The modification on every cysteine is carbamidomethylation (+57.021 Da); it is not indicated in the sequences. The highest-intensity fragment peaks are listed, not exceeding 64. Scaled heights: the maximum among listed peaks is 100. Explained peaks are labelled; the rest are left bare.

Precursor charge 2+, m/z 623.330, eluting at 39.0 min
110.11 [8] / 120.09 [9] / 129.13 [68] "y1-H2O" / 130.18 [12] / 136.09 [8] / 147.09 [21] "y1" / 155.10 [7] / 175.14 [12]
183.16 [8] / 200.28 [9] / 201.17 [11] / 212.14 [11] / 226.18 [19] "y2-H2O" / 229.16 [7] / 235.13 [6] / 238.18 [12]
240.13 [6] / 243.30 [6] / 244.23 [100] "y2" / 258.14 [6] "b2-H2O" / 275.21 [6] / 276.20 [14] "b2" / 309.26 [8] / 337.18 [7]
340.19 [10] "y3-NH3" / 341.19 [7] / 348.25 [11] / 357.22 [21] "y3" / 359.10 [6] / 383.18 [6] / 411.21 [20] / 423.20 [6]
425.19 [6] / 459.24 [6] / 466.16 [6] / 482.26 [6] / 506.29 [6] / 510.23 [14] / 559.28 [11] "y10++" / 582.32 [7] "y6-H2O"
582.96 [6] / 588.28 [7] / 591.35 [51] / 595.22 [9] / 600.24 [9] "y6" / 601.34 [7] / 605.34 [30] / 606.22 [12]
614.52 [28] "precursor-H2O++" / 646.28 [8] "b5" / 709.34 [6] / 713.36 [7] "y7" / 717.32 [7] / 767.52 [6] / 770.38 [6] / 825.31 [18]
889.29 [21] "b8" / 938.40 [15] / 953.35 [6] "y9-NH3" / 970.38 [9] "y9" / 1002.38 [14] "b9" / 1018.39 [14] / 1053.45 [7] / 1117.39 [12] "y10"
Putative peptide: KM(+15.99)QELGADIPK, secure
PTMs: oxidation on M2
Chemical formula: C53H92N14O18S
Explained intensity: 46%
Order not fixed by the main ion series: Q3-E4, G6-D8

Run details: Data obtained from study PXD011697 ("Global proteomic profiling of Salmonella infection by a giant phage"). This sample is of Salmonella phage SPN3US origin. Cleavage enzyme: trypsin. Instrument for these spectra: Orbitrap Fusion Lumos. Fragment tolerance: 0.5 m/z.